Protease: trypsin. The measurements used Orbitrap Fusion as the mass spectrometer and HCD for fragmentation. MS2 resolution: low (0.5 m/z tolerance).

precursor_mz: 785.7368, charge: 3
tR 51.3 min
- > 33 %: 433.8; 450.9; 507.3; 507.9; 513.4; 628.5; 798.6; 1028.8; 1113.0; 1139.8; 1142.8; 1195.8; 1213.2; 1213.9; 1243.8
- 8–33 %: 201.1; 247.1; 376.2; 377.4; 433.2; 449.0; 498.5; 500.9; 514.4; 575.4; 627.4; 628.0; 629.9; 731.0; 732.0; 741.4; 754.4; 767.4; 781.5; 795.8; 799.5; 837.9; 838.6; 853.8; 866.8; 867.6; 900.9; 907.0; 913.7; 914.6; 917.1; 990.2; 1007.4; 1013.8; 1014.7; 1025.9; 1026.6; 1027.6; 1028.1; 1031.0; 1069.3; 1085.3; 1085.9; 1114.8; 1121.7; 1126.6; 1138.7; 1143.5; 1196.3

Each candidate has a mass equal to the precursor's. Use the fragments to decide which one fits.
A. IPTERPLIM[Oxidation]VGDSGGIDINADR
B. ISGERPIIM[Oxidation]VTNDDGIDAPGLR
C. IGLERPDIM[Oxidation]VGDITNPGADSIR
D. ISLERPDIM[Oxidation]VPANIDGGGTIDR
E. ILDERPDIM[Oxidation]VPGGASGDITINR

Choose B, ISGERPIIM[Oxidation]VTNDDGIDAPGLR. Per candidate, the matched b and y ions number 1 for A, 19 for B, 3 for C, 2 for D and 5 for E.

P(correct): 0.99
Assignments: 433.8 = b8^2; 507.3 = b9^2; 513.4 = y5; 628.5 = y6; 741.4 = y7; 798.6 = y8; 799.5 = y8 isotope; 866.8 = b8; 913.7 = y9; 1013.8 = b9; 1014.7 = b9 isotope; 1025.9 = b20-H2O^2; 1028.8 = y10; 1113.0 = b10 or y21-H2O^2; 1121.7 = y21^2; 1142.8 = y11; 1243.8 = y12